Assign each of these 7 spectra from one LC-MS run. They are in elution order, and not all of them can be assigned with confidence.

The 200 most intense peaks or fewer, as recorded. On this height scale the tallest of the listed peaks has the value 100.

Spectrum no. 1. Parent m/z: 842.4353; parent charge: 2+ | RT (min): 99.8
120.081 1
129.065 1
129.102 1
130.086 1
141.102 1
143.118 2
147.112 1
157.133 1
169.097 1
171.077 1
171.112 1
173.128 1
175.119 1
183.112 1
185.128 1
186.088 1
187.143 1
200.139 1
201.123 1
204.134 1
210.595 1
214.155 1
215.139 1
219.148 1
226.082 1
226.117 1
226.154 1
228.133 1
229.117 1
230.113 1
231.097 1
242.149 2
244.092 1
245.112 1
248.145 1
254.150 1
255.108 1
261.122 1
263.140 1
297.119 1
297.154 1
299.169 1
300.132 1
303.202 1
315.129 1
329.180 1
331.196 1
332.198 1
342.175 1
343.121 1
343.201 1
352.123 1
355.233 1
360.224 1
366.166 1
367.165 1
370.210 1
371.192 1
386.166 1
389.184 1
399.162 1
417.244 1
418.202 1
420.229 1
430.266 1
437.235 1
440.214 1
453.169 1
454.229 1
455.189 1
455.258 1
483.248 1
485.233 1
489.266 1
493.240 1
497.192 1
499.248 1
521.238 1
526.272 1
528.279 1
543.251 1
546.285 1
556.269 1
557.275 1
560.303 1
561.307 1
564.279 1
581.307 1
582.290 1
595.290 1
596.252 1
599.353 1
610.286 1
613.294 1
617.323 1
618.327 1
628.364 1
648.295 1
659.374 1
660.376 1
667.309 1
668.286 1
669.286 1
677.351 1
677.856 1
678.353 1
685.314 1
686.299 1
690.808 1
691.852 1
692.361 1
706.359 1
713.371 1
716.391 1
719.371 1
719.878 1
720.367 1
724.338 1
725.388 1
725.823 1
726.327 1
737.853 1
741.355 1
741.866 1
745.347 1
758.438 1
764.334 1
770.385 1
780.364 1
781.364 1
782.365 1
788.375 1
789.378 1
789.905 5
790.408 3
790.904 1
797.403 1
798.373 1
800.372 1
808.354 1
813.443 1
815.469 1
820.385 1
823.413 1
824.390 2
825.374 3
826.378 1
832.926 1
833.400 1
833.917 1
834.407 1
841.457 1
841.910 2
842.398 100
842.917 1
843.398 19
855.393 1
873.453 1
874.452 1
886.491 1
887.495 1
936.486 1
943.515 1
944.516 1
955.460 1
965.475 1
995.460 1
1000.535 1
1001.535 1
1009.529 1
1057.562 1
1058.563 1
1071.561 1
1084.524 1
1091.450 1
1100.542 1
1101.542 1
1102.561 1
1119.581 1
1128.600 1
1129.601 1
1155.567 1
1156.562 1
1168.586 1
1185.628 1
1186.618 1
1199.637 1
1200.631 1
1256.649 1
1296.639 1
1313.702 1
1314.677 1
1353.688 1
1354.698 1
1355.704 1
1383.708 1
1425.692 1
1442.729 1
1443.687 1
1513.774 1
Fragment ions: y1+ +K 147.112, y3+ +NV 360.224, y4+ +E 489.266, y5+ +A 560.303, y6+ +V 659.374, y7+ +V 758.438, y9+ +GA 886.491, y10+ +N 1000.535, y11+ +A 1071.561, y12+ +G 1128.600, y13+ +A 1199.637, y15+ +EN 1442.729, y16+ +A 1513.774, b1+ +[Carbamidomethyl]-I 171.112, b2+ +A 242.149, b3+ +E 371.192, b4+ +N 485.233, b5+ +A 556.269, b6+ +G 613.294, b8+ +AN 798.373, b9+ +G 855.393, y1-H2O+ 129.102, y1-NH3+ 130.086, y14-NH3+ 1296.639, y15-NH3+ 1425.692, b6-H2O+ 595.290, b7-NH3+ 667.309, b8-H2O+ 780.364, a1+ 143.118, a2+ 214.155, a3+ 343.201, a5+ 528.279, p-NH3++ 833.917, internal GAV 228.133, internal AEN-H2O 297.119, internal GANG 300.132, internal AEN 315.129, internal NGAV 342.175, internal AENA 386.166, b5+ isotope 557.275, y5+ isotope 561.307, y6+ isotope 660.376, b8-H2O+ isotope 781.364, y9+ isotope 887.495, y10+ isotope 1001.535, y12+ isotope 1129.601, y13+ isotope 1200.631
Proposed peptide: [Carbamidomethyl]-IAENAGANGAVVAENVK
Estimated confidence: 70%

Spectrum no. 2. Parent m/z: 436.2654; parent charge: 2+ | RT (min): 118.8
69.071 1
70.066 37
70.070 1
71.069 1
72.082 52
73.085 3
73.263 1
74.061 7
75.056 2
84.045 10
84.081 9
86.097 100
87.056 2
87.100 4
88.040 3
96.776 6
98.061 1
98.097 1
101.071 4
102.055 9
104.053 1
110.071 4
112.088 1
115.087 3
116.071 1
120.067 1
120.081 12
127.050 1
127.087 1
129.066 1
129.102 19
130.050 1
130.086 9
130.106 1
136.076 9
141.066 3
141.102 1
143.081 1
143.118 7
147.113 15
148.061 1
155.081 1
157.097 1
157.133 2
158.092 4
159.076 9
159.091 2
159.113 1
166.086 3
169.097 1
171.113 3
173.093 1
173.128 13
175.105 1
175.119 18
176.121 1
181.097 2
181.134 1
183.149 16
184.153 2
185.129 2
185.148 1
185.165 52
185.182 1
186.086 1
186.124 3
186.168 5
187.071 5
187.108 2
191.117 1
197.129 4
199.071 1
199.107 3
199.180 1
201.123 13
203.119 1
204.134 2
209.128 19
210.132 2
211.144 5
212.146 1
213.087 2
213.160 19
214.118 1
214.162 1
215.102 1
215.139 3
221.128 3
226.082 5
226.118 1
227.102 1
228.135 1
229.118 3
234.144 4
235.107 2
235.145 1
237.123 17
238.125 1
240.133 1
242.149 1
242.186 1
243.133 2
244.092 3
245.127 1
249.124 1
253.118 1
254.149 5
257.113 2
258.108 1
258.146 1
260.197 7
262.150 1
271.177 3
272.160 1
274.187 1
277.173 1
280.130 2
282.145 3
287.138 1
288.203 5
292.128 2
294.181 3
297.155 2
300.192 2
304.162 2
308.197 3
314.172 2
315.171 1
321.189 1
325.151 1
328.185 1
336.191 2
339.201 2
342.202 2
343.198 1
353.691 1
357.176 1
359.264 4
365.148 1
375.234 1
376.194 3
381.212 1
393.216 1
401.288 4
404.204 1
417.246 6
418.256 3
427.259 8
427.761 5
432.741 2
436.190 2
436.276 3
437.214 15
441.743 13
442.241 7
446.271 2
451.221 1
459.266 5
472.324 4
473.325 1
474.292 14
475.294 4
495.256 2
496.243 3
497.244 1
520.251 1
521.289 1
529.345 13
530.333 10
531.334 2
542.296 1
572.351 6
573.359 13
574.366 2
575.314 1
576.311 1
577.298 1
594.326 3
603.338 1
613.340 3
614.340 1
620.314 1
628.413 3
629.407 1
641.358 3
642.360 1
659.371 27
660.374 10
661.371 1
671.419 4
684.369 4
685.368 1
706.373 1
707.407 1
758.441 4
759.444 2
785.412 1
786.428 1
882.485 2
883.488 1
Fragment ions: y1+ +R 175.119, y2+ +L 288.203, y3+ +E 417.246, y4+ +L 530.333, y5+ +E 659.371, y6+ +V 758.441, b2+ +LV 213.160, b3+ +E 342.202, y1-NH3+ 158.092, y2-NH3+ 271.177, y5-H2O+ 641.358, a2+ 185.165, p-H2O++ 427.259, V immonium 72.082, E-H2O immonium 84.045, L/I immonium 86.097, E immonium 102.055, R-NH3 immonium 112.088, V immonium isotope 73.085, L/I immonium isotope 87.100, y1+ isotope 176.121, b2+ isotope 214.162, p-H2O++ isotope 427.761, y4+ isotope 531.334, y5-H2O+ isotope 642.360, y5+ isotope 660.374, y6+ isotope 759.444
Proposed peptide: LVELELR
Estimated confidence: 98%
Modifications: none
Precursor error: -1.4 ppm

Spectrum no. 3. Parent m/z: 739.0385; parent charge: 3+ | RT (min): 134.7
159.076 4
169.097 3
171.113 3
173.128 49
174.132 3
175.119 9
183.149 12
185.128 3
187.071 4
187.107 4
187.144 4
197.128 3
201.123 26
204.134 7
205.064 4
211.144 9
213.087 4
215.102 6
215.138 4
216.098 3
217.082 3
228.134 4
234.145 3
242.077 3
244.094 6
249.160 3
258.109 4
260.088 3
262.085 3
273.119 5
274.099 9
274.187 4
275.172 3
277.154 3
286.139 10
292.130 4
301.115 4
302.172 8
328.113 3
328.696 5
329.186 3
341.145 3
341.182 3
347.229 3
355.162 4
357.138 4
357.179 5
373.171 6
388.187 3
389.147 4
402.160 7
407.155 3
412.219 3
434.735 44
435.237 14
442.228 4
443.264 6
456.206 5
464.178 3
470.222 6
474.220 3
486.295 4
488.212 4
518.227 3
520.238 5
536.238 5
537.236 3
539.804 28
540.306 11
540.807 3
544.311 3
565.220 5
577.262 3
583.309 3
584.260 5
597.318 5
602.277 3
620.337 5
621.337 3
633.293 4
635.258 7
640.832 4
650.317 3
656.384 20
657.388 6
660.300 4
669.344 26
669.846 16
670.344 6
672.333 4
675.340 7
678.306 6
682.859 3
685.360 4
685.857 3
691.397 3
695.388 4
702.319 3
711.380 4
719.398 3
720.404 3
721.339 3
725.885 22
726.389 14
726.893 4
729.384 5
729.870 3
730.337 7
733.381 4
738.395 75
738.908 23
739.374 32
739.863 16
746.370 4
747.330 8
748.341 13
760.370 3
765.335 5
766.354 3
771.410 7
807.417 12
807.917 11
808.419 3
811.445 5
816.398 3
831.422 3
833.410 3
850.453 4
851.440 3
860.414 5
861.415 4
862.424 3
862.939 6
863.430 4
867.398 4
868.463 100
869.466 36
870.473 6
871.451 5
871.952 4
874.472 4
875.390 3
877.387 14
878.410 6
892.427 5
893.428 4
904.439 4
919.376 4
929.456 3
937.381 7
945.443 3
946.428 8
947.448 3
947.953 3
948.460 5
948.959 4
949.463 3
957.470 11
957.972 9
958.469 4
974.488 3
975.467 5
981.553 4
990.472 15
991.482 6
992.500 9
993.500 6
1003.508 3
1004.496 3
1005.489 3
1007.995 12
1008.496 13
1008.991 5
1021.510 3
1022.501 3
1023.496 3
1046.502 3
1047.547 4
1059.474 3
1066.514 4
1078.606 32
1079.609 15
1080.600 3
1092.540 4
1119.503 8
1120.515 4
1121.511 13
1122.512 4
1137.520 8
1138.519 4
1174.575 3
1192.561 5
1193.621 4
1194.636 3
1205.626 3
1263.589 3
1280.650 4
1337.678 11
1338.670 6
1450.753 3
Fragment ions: nothing assigned
Proposed peptide: unknown

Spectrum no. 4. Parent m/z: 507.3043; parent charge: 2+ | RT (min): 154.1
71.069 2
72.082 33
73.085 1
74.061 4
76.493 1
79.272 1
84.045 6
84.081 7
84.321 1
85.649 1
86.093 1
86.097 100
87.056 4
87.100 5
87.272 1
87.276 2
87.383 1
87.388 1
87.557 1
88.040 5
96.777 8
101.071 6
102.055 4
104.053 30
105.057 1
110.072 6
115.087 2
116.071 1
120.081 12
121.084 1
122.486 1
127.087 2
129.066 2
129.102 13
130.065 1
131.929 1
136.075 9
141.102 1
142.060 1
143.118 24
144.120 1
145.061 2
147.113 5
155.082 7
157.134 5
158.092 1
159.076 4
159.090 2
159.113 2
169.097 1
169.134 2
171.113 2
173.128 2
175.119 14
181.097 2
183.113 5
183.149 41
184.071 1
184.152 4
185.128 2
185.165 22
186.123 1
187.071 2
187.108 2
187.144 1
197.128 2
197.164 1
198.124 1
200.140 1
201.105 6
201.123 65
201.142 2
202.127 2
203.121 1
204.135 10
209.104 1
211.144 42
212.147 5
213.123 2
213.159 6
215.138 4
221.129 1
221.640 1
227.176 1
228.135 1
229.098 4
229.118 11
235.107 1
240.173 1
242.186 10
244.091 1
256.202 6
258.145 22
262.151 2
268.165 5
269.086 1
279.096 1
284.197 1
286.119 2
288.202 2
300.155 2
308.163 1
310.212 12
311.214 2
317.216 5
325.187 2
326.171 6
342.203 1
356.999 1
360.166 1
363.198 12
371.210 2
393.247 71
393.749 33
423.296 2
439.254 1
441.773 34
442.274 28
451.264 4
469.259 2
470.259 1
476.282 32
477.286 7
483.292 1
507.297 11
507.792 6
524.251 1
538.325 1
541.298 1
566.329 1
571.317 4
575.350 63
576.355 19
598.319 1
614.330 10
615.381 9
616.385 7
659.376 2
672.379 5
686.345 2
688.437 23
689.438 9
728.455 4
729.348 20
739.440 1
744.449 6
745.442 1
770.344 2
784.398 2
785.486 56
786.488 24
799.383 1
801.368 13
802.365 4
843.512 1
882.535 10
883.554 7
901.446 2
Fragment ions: y1+ +R 175.119, y2+ +S 262.151, y3+ +T 363.198, y4+ +L 476.282, y5+ +V 575.350, y6+ +L 688.437, y7+ +P 785.486, y7++ 393.247, b2+ +DL 229.118, b3+ +P 326.171, b4+ +L 439.254, b5+ +V 538.325, y1-NH3+ 158.092, b3-H2O+ 308.163, a1+ 88.040, a2+ 201.123, internal LP-CO 183.149, internal LV-CO 185.165, internal LT-CO 187.144, internal LT-H2O 197.128, internal LP 211.144, internal LV 213.159, internal LT 215.138, internal PLV 310.212, internal LPLV 423.296, V immonium 72.082, T immonium 74.061, L/I immonium 86.097, V immonium isotope 73.085, L/I immonium isotope 87.100, internal LP-CO isotope 184.152, a2+ isotope 202.127, internal LP isotope 212.147, internal PLV isotope 311.214, y7++ isotope 393.749, y4+ isotope 477.286, y5+ isotope 576.355, y6+ isotope 689.438, y7+ isotope 786.488
Proposed peptide: DLPLVLTSR
Estimated confidence: 99%
Modifications: none
Precursor error: +2.3 ppm

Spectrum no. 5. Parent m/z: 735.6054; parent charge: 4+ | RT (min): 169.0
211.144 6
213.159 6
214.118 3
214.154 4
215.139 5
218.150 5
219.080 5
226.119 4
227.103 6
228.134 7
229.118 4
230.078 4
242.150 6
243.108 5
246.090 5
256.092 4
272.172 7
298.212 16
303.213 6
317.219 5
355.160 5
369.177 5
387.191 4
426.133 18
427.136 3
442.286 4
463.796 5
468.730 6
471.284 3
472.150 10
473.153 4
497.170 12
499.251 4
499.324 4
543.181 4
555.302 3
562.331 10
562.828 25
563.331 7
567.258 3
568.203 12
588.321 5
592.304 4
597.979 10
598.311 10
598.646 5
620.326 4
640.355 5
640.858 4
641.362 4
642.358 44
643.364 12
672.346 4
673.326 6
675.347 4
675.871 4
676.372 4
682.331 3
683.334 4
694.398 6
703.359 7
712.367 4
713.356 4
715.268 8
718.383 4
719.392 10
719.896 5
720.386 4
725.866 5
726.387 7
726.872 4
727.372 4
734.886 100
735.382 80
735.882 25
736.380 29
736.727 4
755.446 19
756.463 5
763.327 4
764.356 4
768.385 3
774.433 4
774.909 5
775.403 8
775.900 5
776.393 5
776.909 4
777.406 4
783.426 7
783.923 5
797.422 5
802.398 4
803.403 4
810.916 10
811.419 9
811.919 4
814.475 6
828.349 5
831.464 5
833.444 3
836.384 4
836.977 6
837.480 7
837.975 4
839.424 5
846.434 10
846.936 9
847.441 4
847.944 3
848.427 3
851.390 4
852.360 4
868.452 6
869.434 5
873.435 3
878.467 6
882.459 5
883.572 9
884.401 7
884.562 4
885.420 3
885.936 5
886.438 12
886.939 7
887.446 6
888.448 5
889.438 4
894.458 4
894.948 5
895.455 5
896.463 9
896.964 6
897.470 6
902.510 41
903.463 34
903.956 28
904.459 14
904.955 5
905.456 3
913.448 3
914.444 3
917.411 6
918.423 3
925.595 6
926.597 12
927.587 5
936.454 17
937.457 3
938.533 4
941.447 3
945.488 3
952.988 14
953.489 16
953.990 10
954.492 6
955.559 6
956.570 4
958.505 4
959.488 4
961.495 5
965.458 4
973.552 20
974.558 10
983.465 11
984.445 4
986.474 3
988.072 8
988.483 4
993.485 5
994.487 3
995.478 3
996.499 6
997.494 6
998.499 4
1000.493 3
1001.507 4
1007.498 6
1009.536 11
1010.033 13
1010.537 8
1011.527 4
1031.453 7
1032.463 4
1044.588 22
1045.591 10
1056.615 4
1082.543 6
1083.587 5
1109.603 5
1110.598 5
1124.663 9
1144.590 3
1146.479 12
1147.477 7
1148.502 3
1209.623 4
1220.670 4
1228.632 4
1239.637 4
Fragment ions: y3+ +GLK 317.219, y7+ 797.422, y8+ +A 868.452, y9+ +Q 996.499, y10+ +L 1109.603, y10++ 555.302, y12++ +AV 640.355, y13++ +A 675.871, y14++ +S 719.392, y15++ +Q 783.426, y17++ +PE 896.463, y17+++ 597.979, y27+++ 941.447, b9+ 917.411, b10+ +N 1031.453, b11+ +D 1146.479, y6-H2O+ 642.358, y15-NH3++ 774.909, y16-NH3++ 839.424, b7-H2O+ 715.268, y17+++ isotope 598.311, y17+++ 2nd isotope 598.646, y12++ isotope 640.858, y12++ 2nd isotope 641.362, y6-H2O+ isotope 643.364, y13++ isotope 676.372, y14++ isotope 719.896, y15++ isotope 783.923, y17++ isotope 896.964, y17++ 2nd isotope 897.470, y9+ isotope 997.494, y9+ 2nd isotope 998.499, b10+ isotope 1032.463, y10+ isotope 1110.598, b11+ isotope 1147.477
Proposed peptide: DGPNPHDALNDPEQSAAVLQAHVDEGLK selected as M+2
Estimated confidence: 90%
Modifications: none

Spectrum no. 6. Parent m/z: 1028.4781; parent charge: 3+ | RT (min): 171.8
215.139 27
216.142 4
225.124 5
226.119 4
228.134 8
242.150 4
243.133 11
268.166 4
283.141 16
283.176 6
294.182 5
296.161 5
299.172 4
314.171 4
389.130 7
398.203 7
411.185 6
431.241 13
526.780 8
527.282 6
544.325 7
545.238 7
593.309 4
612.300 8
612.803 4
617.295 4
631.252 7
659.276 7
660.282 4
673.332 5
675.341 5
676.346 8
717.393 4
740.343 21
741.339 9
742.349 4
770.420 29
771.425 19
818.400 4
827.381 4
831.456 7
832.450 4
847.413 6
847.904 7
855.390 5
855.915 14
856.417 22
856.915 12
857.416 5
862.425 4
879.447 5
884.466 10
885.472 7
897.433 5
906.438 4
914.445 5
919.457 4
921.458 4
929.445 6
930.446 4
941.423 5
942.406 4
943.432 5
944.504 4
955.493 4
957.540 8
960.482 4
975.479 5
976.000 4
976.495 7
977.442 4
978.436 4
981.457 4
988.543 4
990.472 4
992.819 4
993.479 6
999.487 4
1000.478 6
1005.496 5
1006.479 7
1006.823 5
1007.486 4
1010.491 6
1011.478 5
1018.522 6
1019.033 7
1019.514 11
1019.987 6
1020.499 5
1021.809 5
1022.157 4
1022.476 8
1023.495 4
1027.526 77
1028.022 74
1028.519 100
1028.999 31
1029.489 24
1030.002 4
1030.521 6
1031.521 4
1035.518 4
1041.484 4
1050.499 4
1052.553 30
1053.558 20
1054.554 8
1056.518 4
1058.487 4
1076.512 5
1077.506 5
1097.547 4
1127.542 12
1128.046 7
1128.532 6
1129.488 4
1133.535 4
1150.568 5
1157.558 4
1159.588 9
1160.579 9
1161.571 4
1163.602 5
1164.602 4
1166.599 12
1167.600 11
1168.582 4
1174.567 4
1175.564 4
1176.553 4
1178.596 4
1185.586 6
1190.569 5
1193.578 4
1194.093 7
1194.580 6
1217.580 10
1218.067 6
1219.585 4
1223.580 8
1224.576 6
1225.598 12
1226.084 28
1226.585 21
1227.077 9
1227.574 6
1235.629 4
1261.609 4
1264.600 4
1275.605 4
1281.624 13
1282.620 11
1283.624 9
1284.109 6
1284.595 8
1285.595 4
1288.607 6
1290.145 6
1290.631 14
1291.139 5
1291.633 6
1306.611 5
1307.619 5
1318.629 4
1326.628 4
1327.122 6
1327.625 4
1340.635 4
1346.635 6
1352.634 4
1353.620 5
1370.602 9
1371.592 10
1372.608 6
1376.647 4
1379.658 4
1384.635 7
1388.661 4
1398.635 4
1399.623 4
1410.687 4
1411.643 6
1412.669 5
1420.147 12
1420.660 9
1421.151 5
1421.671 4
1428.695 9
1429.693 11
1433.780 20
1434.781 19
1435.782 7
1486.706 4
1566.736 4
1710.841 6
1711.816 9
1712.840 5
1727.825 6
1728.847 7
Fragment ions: y2+ +FK 294.182, y3+ +H 431.241, y4+ +I 544.325, y6+ +PE 770.420, y7+ +N 884.466, y8+ +A 955.493, y9+ +P 1052.553, y9++ 526.780, y10+ +N 1166.599, y11+ +D 1281.624, y12+ +F 1428.695, y15+ +PGQ 1710.841, y15++ 855.915, y16++ +M[Oxidation] 929.445, y21++ 1225.598, y23++ +SD 1326.628, b2+ +EI 243.133, b3+ +A 314.171, b6+ +DSD 631.252, b12+ 1370.602, y9-NH3+ 1035.518, y11-NH3+ 1264.600, y12-H2O+ 1410.687, y15-NH3++ 847.413, y16-CH4SO++ 897.433, y21-CH4SO++ 1193.578, b2-H2O+ 225.124, b3-H2O+ 296.161, b4-H2O+ 411.185, b10-H2O+ 1058.487, a2+ 215.139, p-NH3+++ 1021.809, internal PGQ 283.141, internal PGK 283.176, internal ADSD 389.130, internal DPGK 398.203, internal PGQFD 545.238, internal PGKYF 593.309, internal PGQFDN 659.276, internal PGKYFM[Oxidation] 740.343, a2+ isotope 216.142, y9++ isotope 527.282, internal PGQFDN isotope 660.282, y6+ isotope 771.425, y15++ isotope 856.417, y15++ 2nd isotope 856.915, y15++ 3rd isotope 857.416, y7+ isotope 885.472, y9+ isotope 1053.558, y9+ 2nd isotope 1054.554, y10+ isotope 1167.600, y11+ isotope 1282.620, y11+ 2nd isotope 1283.624, y23++ isotope 1327.122, y23++ 2nd isotope 1327.625, y12+ isotope 1429.693
Proposed peptide: EIADSDPGKYFM[Oxidation]PGQFDNPANPEIHFK selected as M+3
Estimated confidence: 70%
Alternative assignments: EIADSDP[Oxidation]GKYFMPGQFDNPANPEIHFK selected as M+3 (25%)

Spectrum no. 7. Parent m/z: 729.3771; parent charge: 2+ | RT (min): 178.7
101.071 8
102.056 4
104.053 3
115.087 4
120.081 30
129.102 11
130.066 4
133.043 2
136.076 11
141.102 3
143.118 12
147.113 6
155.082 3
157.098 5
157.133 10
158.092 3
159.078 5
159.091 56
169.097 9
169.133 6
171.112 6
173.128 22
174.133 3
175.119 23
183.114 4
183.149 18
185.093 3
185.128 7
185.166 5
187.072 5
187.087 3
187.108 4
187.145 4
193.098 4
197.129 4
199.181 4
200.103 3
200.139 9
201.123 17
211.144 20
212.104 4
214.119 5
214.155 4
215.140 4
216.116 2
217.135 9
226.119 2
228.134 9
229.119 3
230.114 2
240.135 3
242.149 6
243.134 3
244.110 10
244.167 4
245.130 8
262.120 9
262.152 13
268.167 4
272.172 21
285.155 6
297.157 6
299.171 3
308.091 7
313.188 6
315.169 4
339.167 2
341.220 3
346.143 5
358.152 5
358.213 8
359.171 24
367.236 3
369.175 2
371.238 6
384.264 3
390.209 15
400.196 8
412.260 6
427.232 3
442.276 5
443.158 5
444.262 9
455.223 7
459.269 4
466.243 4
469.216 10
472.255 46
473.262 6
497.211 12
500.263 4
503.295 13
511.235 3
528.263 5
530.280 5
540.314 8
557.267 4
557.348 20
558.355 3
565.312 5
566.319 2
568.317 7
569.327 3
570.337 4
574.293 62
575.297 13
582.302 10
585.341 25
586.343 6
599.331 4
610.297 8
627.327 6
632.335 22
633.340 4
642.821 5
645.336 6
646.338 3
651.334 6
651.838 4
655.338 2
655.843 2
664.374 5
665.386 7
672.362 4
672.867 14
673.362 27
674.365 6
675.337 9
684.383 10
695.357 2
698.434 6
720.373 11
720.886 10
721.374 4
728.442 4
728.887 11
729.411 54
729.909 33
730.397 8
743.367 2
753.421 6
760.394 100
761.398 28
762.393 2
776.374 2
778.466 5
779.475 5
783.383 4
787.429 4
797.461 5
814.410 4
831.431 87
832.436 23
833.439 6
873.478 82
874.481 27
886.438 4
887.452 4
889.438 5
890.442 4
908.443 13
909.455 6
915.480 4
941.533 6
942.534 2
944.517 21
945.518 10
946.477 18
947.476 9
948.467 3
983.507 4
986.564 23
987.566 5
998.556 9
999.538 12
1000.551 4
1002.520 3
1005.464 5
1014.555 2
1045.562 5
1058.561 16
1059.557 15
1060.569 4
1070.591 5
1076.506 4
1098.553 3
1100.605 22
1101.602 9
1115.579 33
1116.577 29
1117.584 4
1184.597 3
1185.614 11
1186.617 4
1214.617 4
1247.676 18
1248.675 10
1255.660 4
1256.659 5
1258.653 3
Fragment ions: y1+ +R 175.119, y2+ +S 262.152, y3+ +Q 390.209, y4+ +L 503.295, y5+ +E 632.335, y6+ +Q 760.394, y7+ +A 831.431, y8+ +L 944.517, y9+ +N 1058.561, y10+ +G 1115.579, y11++ +W 651.334, b2+ +VG 157.098, b4+ +WG 400.196, b6+ +NL 627.327, y1-NH3+ 158.092, y6-NH3+ 743.367, y7-NH3+ 814.410, y10-NH3+ 1098.553, y11-NH3++ 642.821, b5-NH3+ 497.211, b6-NH3+ 610.297, a2+ 129.102, a6+ 599.331, p-H2O++ 720.373, internal GNL 285.155, internal NLA 299.171, internal LAQ 313.188, internal WGN 358.152, internal NLAQ 427.232, Q immonium 101.071, E immonium 102.056, W immonium 159.091, y5+ isotope 633.340, y11++ isotope 651.838, y6+ isotope 761.398, y7+ isotope 832.436, y7+ 2nd isotope 833.439, y8+ isotope 945.518, y9+ isotope 1059.557, y9+ 2nd isotope 1060.569, y10+ isotope 1116.577, y10+ 2nd isotope 1117.584
Proposed peptide: VGWGNLAQELQSR
Estimated confidence: 99%
Modifications: none
Precursor error: -1.8 ppm

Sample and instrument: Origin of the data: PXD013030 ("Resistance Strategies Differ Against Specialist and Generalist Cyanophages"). Recorded for this sample: organism: Synechococcus; treatment: cyanophage infection. The digestion used trypsin. MS2 spectra: HCD, acquired on Q Exactive.